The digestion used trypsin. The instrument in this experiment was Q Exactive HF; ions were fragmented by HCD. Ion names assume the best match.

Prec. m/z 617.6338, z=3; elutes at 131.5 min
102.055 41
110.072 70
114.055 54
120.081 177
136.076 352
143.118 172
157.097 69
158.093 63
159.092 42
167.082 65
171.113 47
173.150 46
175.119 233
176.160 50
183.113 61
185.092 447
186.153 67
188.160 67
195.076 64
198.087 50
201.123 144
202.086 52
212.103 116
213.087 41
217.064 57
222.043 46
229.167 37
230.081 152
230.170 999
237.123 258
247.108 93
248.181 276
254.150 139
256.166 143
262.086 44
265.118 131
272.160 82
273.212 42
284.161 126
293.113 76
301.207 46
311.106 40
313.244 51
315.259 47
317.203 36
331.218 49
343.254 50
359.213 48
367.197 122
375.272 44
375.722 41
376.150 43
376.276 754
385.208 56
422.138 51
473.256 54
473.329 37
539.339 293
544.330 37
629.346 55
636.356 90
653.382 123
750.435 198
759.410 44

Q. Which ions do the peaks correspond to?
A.
- 376.276: y1 +K[+229.1629]
- 539.339: y2 +Y
- 653.382: y3 +N
- 750.435: y4 +P
- 375.722: y4++
- 114.055: b1 +[+42.0106]-A
- 185.092: b2 +A
- 284.161: b3 +V
- 385.208: b4 +T
- 636.356: y3-NH3
- 167.082: b2-H2O
- 367.197: b4-H2O
- 157.097: a2
- 256.166: a3
- 254.150: internal AVT-H2O
- 272.160: internal AVT
- 102.055: immonium E
- 136.076: immonium Y
- 230.170: intact tag

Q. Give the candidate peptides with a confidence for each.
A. [+42.0106]-AAVTYEYM[+15.9949]NPNYK[+229.1629] (secure)

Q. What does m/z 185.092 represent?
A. For m/z 185.092, the assignment is b2: the first 2 residues (AA), charge 1+.

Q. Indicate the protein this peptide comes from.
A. Uncharacterized protein (EHUX00137_LOCUS42486, R1C5H6), residues 2 to 14; number of other genes with the same peptide: 1.

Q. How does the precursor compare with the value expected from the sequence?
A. With a calculated m/z of 617.6326, the error comes to +2.0 ppm.